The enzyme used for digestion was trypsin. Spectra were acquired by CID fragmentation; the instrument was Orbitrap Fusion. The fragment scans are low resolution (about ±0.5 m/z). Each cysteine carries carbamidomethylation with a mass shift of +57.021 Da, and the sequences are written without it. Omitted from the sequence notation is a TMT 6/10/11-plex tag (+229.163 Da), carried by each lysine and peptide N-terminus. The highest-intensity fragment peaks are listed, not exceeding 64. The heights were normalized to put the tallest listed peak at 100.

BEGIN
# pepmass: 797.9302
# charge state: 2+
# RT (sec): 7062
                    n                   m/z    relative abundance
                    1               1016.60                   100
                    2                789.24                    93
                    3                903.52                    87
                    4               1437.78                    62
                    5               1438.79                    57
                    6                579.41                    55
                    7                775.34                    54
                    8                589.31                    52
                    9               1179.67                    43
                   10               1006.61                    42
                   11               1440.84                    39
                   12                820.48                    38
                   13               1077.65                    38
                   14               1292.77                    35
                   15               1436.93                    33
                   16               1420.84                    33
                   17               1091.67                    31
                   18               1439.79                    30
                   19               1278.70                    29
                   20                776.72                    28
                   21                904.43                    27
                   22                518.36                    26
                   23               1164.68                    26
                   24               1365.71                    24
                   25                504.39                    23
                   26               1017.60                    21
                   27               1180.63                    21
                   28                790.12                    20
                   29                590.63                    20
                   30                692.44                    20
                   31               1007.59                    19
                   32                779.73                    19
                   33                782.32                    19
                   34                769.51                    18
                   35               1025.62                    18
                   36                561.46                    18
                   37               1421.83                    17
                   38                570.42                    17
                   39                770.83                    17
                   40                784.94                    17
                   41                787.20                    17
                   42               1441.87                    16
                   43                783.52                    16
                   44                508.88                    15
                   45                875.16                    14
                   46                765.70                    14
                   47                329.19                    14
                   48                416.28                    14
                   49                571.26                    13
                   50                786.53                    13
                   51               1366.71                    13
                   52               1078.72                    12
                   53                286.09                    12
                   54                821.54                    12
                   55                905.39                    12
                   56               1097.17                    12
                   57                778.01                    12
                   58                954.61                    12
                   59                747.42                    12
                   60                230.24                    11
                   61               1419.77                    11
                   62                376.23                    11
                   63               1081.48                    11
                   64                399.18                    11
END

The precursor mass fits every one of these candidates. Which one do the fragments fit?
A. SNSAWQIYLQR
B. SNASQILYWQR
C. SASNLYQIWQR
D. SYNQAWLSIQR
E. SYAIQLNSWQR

Choice A (SNSAWQIYLQR). For the b and y ions, the match counts are 16 for A, 7 for B, 5 for C, 5 for D and 4 for E.

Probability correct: 0.99
What each peak is: 416.28 (y3), 518.36 (b3), 561.46 (a4 or y4-18), 579.41 (y4), 589.31 (b4), 692.44 (y5), 747.42 (a5), 775.34 (b5), 789.24 (prec-18^2+), 820.48 (y6), 821.54 (y6 13C), 903.52 (b6), 904.43 (b6 13C), 1006.61 (y7), 1007.59 (y7 13C), 1016.60 (b7), 1017.60 (b7 13C), 1077.65 (y8), 1078.72 (y8 13C), 1164.68 (y9), 1179.67 (b8), 1180.63 (b8 13C), 1278.70 (y10), 1292.77 (b9), 1420.84 (b10), 1421.83 (b10 13C)